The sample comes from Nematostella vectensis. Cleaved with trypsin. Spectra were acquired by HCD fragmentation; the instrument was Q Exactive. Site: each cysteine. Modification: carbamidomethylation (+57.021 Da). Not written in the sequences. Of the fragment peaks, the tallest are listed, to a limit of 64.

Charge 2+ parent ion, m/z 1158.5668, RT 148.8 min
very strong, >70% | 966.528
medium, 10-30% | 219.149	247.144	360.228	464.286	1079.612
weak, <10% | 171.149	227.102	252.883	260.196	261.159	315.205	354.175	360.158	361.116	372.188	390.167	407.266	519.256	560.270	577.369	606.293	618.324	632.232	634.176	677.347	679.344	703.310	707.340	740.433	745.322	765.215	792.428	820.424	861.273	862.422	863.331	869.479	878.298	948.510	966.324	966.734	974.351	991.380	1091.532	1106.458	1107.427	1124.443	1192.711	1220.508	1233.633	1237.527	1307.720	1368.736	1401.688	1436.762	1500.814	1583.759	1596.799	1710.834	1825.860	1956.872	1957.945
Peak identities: [(260.196, "y2 +IK"), (407.266, "y3 +F"), (464.286, "y4 +G"), (577.369, "y5 +L"), (740.433, "y6 +Y"), (869.479, "y7 +E"), (966.528, "y8 +P"), (1079.612, "y9 +I"), (1192.711, "y10 +L"), (1307.720, "y11 +D"), (1436.762, "y12 +E"), (1596.799, "y13 +C"), (1710.834, "y14 +N"), (1825.860, "y15 +D"), (247.144, "b2 +VF"), (360.228, "b3 +I"), (606.293, "b5 +MD"), (1124.443, "b9"), (1237.527, "b10 +L"), (948.510, "y8-18"), (703.310, "b6-17"), (863.331, "b7-17"), (1220.508, "b10-17"), (219.149, "a2"), (227.102, "int(PE)"), (261.159, "int(FI)"), (360.158, "int(IMD)"), (361.116, "int(MDN)"), (390.167, "int(PEY)"), (560.270, "int(PEYLG)"), (707.340, "int(PEYLGF)")]
Likeliest peptide: VFIMDNCEDLIPEYLGFIK (prob. 0.99)
PTMs: only the fixed ones
Error: -1.2 ppm
Explained intensity: 81%
Bonds covered: 16 of 18
Measured neutral mass: 2315.119 Da